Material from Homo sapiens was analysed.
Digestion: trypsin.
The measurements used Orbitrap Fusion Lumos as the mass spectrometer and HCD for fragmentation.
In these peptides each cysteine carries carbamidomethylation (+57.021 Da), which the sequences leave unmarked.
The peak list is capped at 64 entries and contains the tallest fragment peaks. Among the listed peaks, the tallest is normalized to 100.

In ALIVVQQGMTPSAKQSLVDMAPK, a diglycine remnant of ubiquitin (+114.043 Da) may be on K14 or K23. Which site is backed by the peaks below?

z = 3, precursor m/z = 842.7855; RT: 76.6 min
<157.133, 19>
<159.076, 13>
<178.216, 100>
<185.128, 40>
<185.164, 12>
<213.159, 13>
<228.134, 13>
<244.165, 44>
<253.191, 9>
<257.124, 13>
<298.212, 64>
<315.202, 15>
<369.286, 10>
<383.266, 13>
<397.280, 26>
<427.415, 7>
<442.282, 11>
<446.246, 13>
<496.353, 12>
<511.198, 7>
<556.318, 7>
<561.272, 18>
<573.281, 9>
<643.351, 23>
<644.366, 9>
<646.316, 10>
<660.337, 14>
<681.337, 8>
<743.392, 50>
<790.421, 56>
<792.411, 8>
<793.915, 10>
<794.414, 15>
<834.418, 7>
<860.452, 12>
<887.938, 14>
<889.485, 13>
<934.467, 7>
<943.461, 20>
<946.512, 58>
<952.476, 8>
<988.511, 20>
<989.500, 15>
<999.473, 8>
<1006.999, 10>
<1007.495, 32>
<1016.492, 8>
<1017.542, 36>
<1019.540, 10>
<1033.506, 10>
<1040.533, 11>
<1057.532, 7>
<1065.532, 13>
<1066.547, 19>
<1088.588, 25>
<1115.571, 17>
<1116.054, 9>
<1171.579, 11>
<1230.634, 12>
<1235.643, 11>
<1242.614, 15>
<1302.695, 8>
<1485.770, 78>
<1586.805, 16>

The site is K14: ALIVVQQGMTPSAK(gg)QSLVDMAPK. The observation of y_2 at 244.165, y_5 at 561.272 and y_9 at 988.511 is consistent with K14 and inconsistent with K23.

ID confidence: very high
Peak labels: 157.133 -> a_2, 159.076 -> int SA, 185.128 -> b_2, 185.164 -> int IV-28, 213.159 -> int IV, 228.134 -> int VQ, 244.165 -> y_2, 257.124 -> int QQ, 298.212 -> b_3, 315.202 -> y_3, 369.286 -> a_4, 397.280 -> b_4, 446.246 -> y_4, 496.353 -> b_5, 561.272 -> y_5, 660.337 -> y_6, 743.392 -> y_13(2+), 793.915 -> y_14(2+), 794.414 -> y_14(2+) 13C, 860.452 -> y_8, 887.938 -> y_16(2+), 943.461 -> y_17-17(2+), 988.511 -> y_9, 1006.999 -> y_18-18(2+), 1007.495 -> y_18-17(2+), 1065.532 -> y_19(2+), 1230.634 -> y_10, 1485.770 -> y_13, 1586.805 -> y_14